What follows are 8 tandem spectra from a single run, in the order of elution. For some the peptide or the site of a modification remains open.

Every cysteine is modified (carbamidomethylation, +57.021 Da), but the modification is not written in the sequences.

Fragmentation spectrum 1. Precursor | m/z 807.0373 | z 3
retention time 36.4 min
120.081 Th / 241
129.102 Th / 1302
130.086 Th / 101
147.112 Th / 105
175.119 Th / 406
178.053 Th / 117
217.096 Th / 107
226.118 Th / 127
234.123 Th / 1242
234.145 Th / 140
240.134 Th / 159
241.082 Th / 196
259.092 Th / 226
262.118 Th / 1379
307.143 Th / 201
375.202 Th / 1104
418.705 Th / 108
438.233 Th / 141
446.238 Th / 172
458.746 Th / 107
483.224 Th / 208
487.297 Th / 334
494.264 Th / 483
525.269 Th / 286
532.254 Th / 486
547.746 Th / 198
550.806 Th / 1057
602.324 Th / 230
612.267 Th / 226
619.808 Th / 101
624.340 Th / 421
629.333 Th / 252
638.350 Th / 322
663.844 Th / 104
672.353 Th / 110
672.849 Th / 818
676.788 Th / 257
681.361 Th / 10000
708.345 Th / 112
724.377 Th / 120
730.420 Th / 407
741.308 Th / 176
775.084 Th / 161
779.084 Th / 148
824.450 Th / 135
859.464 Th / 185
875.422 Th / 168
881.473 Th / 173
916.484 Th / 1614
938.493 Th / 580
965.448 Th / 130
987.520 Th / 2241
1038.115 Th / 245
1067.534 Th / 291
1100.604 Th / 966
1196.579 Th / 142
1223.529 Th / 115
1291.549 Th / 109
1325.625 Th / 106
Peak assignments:
y1 +K: 147.112
y2 +S: 234.145
y4 +GF: 438.233
y5 +S: 525.269
y6 +L: 638.350
y8 +SV: 824.450
y9 +G: 881.473
y10 +G: 938.493
y11 +E: 1067.534
y12 +E: 1196.579
y13 +E: 1325.625
b6: 708.345
b7++ +Q: 418.705
b8 +E: 965.448
b8++: 483.224
b9++ +E: 547.746
b10 +E: 1223.529
b10++: 612.267
b11++ +E: 676.788
b12++ +E: 741.308
y1-H2O: 129.102
y1-NH3: 130.086
b2-NH3: 240.134
b2-H2O++: 120.081
Hits:
- KQGQ(+0.98)HQQEEEEEGGSVLSGFSK	outside chance
- KQGQHQ(+0.98)QEEEEEGGSVLSGFSK	outside chance
- KQ(+0.98)GQHQQEEEEEGGSVLSGFSK	outside chance
From protein: Glycinin G4 (GY4, P02858)

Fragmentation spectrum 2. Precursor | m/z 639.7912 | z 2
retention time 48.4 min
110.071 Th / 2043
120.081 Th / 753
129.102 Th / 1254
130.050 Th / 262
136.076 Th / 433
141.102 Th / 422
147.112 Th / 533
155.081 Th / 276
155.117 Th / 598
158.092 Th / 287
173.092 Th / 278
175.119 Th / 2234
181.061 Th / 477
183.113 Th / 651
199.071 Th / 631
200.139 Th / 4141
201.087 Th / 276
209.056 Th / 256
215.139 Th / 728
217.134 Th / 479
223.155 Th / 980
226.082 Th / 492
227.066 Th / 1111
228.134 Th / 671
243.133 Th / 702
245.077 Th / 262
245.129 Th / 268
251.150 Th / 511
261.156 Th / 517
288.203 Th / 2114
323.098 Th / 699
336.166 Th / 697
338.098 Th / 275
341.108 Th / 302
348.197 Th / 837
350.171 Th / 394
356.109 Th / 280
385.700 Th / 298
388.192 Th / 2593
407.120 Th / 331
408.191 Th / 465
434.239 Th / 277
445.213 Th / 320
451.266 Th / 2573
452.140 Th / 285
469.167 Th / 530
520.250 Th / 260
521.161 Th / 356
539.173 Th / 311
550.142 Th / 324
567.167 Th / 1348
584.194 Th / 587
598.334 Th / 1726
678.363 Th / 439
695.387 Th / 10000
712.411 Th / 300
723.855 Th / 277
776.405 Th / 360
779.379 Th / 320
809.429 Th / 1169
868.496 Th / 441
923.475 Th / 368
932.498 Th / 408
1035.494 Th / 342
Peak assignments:
y1 +R: 175.119
y2 +L: 288.203
y3 +Y: 451.266
y4 +F: 598.334
y5 +P: 695.387
y5++: 348.197
y6 +N: 809.429
y7 +N: 923.475
b2 +ED(-18.01): 227.066
b3 +E: 356.109
b5 +NN: 584.194
y1-NH3: 158.092
y3-NH3: 434.239
y5-NH3: 678.363
y8-NH3: 1035.494
b2-H2O: 209.056
b3-H2O: 338.098
b4-H2O: 452.140
b5-NH3: 567.167
a2: 199.071
int PF-CO: 217.134
int PF: 245.129
int D(-18.01)EN-H2O: 323.098
int D(-18.01)EN: 341.108
int PFY: 408.191
immonium F: 120.081
immonium Y: 136.076
Hits:
- ED(-18.01)ENNPFYLR	uncertain
- E(-18.01)DENNPFYLR	outside chance
- EDE(-18.01)NNPFYLR	outside chance

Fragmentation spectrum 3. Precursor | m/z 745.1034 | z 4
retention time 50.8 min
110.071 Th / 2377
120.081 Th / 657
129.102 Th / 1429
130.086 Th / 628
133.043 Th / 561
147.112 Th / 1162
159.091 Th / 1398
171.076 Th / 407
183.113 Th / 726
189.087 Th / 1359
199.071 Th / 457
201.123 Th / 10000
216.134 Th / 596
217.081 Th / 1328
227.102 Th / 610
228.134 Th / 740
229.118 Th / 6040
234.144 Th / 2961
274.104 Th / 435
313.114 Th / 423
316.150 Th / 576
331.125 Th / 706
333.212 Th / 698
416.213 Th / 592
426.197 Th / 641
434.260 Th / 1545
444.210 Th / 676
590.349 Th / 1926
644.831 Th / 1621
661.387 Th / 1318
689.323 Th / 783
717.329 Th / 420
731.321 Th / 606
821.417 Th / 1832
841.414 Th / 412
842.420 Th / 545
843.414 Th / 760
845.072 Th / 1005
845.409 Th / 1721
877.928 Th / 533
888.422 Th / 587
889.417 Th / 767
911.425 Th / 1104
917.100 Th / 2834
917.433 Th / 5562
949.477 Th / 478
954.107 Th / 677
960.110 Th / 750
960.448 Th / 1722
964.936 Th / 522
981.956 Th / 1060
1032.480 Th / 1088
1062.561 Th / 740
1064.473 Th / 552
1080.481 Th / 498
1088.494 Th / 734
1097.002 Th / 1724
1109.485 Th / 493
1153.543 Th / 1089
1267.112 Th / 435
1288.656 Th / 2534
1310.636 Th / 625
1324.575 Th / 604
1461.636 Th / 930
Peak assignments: nothing assigned
Hits: unidentified

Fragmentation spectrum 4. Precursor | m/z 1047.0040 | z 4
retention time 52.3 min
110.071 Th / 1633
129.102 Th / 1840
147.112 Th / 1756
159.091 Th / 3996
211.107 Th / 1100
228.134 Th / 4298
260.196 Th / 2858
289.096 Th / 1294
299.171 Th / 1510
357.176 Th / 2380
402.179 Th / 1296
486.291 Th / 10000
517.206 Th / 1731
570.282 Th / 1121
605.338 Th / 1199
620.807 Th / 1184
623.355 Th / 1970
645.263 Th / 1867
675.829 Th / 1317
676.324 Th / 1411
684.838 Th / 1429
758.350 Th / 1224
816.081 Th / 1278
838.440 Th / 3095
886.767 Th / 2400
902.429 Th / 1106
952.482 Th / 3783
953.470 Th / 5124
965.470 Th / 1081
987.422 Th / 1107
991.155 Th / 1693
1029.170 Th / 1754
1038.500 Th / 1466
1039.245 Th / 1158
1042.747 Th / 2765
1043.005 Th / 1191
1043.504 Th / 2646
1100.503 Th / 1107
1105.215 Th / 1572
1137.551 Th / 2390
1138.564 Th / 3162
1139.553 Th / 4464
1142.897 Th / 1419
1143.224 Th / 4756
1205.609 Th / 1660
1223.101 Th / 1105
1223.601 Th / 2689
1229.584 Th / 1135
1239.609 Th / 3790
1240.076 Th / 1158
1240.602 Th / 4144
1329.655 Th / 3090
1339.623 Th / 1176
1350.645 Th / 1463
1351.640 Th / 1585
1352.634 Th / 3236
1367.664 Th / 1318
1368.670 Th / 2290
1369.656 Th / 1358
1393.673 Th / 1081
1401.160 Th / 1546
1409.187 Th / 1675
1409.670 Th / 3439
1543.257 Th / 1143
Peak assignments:
y1 +K: 147.112
y2 +L: 260.196
y4 +PE: 486.291
y5 +H: 623.355
y7 +SQ: 838.440
y8 +N(+0.98): 953.470
y9 +W: 1139.553
y9++: 570.282
y10 +T: 1240.602
y10++: 620.807
y11 +Q: 1368.670
y11++: 684.838
y21++: 1223.601
y21+++: 816.081
y23++ +PD: 1329.655
y23+++: 886.767
y26+++ +ALE: 991.155
y27++ +N: 1543.257
y27+++: 1029.170
y29+++ +N(+0.98)L: 1105.215
y30+++ +N: 1143.224
b2 +LN: 228.134
b3 +E: 357.176
b4 +C: 517.206
b5 +Q: 645.263
b6 +L: 758.350
b8 +NN(+0.98): 987.422
b9 +L: 1100.503
b24++: 1352.634
b25++ +I: 1409.187
y1-H2O: 129.102
y5-H2O: 605.338
y11-H2O: 1350.645
y11-NH3: 1351.640
y11-H2O++: 675.829
y11-NH3++: 676.324
b2-NH3: 211.107
prec-NH3++++: 1042.747
int CQ: 289.096
int LNA: 299.171
int CQL: 402.179
immonium H: 110.071
immonium W: 159.091
prec-NH3++++ isotope: 1043.005
Hits:
- LNECQLNN(+0.98)LNALEPDHRVESEGGLIQTWN(+0.98)SQHPELK	uncertain
- LNECQLN(+0.98)NLNALEPDHRVESEGGLIQTWN(+0.98)SQHPELK	outside chance
From protein: Glycinin G4 (GY4, P02858)

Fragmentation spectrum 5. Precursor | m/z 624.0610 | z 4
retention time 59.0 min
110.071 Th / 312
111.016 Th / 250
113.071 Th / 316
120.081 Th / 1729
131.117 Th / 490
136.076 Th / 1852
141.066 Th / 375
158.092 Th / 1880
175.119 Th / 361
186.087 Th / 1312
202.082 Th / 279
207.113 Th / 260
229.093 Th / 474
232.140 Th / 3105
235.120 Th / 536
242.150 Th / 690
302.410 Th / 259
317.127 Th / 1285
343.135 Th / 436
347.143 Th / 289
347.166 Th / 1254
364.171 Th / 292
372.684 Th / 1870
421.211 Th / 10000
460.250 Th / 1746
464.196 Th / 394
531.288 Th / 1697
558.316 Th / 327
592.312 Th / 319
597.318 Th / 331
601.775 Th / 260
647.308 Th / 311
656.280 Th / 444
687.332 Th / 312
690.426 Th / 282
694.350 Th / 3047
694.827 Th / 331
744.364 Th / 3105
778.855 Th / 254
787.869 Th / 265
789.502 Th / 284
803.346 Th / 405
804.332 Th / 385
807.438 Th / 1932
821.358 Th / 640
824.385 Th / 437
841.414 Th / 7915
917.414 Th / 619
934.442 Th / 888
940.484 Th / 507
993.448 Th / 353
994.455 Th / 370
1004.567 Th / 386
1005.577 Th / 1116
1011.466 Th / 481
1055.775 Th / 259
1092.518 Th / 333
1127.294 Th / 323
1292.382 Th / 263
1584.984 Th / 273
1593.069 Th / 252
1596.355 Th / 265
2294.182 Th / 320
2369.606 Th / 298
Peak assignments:
y1 +R: 175.119
y2 +G: 232.140
y3 +N(+0.98): 347.166
y4 +L: 460.250
y5 +A: 531.288
y6 +Y: 694.350
y7 +I: 807.438
b2 +NA: 186.087
b3 +M: 317.127
b4 +F: 464.196
b14-NH3++: 778.855
a2: 158.092
immonium H: 110.071
immonium F: 120.081
immonium Y: 136.076
Hits:
- NAMFVPHYNLNANSIIYALN(+0.98)GR	probable
Chemical formula: C112H169N31O32S; Calculated monoisotopic mass: 2492.2271 Da; Share of listed intensity explained: 35%; Backbone bonds with an ion: 10 of 21; Residues whose order the peaks leave open: N1-A2, V5-I15

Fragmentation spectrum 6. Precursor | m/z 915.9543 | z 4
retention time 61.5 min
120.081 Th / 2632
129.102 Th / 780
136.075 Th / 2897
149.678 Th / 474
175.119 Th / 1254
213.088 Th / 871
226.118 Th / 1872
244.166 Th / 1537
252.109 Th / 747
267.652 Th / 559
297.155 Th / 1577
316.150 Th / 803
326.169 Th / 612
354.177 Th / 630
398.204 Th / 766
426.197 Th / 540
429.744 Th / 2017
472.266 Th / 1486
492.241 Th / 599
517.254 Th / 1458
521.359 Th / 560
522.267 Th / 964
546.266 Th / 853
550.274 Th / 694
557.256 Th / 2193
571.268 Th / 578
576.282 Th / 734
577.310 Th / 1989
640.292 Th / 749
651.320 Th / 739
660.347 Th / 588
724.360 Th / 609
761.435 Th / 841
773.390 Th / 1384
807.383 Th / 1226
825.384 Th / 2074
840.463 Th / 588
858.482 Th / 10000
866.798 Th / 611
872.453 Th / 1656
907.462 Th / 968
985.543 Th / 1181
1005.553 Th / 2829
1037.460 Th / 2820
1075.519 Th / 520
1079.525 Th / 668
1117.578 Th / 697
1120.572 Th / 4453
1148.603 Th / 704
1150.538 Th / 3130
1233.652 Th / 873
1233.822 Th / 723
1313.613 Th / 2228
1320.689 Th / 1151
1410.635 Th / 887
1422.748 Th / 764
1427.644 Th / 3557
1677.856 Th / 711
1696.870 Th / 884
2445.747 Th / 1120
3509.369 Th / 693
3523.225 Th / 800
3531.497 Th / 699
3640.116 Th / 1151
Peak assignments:
y1 +R: 175.119
y4 +SW(+15.99)L: 577.310
y6 +AL: 761.435
y7 +P: 858.482
y7++: 429.744
y8 +F: 1005.553
y9 +D: 1120.572
y10 +L: 1233.652
y11 +S: 1320.689
y21++: 1117.578
b2 +HN: 252.109
b5 +IGQ: 550.274
b6 +T: 651.320
b6++: 326.169
b8 +SS: 825.384
b10 +PD: 1037.460
b11 +I: 1150.538
b12 +Y: 1313.613
b13 +N: 1427.644
y3-H2O: 472.266
y7-H2O: 840.463
y15-NH3: 1677.856
b8-H2O: 807.383
b13-NH3: 1410.635
int PD: 213.088
int PQ: 226.118
int PQA: 297.155
int SLD: 316.150
int PQAG: 354.177
immonium F: 120.081
immonium Y: 136.075
Hits:
- HNIGQTSSPDIYNPQAGSVTTATSLDFPALSW(+15.99)LR	uncertain

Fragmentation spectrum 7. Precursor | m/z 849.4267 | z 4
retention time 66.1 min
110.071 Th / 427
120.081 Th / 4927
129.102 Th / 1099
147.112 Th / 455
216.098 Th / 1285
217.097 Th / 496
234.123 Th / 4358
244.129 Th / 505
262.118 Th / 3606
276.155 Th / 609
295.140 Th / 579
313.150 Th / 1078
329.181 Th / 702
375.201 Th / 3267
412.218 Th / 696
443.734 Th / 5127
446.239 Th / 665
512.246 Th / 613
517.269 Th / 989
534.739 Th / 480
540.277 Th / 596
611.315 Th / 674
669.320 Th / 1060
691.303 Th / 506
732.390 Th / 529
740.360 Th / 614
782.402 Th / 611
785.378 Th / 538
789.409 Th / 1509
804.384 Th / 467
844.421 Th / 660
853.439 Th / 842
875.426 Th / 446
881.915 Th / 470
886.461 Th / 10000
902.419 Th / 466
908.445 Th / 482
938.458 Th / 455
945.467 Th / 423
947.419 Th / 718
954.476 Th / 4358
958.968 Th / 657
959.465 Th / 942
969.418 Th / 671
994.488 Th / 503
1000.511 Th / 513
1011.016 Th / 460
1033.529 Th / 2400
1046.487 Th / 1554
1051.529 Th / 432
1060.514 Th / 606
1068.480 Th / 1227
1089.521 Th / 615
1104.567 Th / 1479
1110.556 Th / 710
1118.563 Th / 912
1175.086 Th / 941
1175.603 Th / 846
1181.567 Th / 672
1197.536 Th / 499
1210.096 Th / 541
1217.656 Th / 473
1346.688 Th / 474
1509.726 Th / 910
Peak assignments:
y1 +K: 147.112
y2 +E: 276.155
y7: 732.390
y8 +G: 789.409
y9 +P: 886.461
y9++: 443.734
y10 +F: 1033.529
y10++: 517.269
y11 +A: 1104.567
y12 +L: 1217.656
y18++: 954.476
y19++ +I: 1011.016
y21++ +SQ: 1118.563
b2 +NF: 262.118
b3 +L: 375.201
b4 +A: 446.239
b9: 947.419
b10 +V: 1046.487
y1-H2O: 129.102
y14-NH3++: 740.360
y18-H2O++: 945.467
a2: 234.123
int SQ: 216.098
int PSQ-H2O: 295.140
int PSQ: 313.150
int ISQ: 329.181
int PSQV: 412.218
int PGSAQA: 512.246
int PSQVQ: 540.277
int PSQVQE(+21.98): 691.303
immonium F: 120.081
Hits:
- NFLAGSQDNVISQIPSQVQELAFPGSAQAVEK and a sodium ion in place of a proton (+21.982 Da), position not fixed by the fragments	probable

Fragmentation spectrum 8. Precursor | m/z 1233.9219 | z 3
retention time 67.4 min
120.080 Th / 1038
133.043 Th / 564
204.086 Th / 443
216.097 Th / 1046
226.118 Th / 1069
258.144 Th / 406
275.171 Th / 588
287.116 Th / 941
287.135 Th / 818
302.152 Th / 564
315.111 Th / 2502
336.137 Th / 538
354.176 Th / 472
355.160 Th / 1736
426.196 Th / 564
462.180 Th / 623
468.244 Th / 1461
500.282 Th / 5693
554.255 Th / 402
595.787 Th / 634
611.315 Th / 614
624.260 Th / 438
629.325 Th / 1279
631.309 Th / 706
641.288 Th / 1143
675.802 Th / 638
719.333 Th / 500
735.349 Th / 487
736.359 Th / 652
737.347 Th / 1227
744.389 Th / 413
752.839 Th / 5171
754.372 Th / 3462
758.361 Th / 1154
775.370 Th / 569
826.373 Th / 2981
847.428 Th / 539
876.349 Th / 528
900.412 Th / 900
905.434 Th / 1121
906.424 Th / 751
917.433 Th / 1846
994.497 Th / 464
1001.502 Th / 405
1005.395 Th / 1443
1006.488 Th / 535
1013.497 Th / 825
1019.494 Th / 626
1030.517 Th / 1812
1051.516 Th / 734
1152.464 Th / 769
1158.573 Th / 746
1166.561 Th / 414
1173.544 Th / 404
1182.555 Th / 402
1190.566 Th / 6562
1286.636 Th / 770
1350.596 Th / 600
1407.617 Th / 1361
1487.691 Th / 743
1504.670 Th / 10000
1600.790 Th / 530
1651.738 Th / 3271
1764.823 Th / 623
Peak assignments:
y2 +QK: 275.171
y4 +PQ: 500.282
y5 +E: 629.325
y6 +E: 758.361
y7 +F: 905.434
y8 +T: 1006.488
y10 +PS: 1190.566
y10++: 595.787
y11 +C: 1350.596
y11++: 675.802
y12 +G: 1407.617
y13 +P: 1504.670
y13++: 752.839
y14 +F: 1651.738
y14++: 826.373
y15 +I: 1764.823
b2 +TN: 216.097
b3 +A: 287.135
b6 +PQE: 641.288
b7 +I: 754.372
b8 +Y: 917.433
b9 +I: 1030.517
b10 +Q: 1158.573
b11 +Q: 1286.636
b15: 1600.790
y2-NH3: 258.144
y5-H2O: 611.315
y10-NH3: 1173.544
b6-NH3: 624.260
b7-H2O: 736.359
b7-NH3: 737.347
b8-NH3: 900.412
b9-NH3: 1013.497
int PQ: 226.118
int GMI: 302.152
int PGC: 315.111
int FGM: 336.137
int PQQ: 354.176
int PQE: 355.160
int APQE: 426.196
int FPGC: 462.180
int PQEI: 468.244
int PQEIY: 631.309
int PQEIYI: 744.389
immonium F: 120.080
immonium C(cam): 133.043
Hits:
- TNAPQEIYIQQGSGIFGMIFPGCPSTFEEPQQK	secure
Chemical formula: C165H247N41O52S2; Calculated monoisotopic mass: 3698.7385 Da; Share of listed intensity explained: 87%; Backbone bonds with an ion: 21 of 32; From protein: Glycinin G3 (GY3, P11828); Specificity: one end was not made by the enzyme; Residues whose order the peaks leave open: T1-N2, P4-E6, G12-I15, F16-M18, P24-S25, P30-Q31, Q32-K33

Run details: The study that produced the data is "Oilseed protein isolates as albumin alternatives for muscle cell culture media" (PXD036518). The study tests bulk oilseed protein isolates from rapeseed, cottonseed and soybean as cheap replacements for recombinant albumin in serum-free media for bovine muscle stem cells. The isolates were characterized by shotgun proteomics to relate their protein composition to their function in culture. The protease here was trypsin. Fragment spectra were generated by HCD and measured on Orbitrap Exploris 480.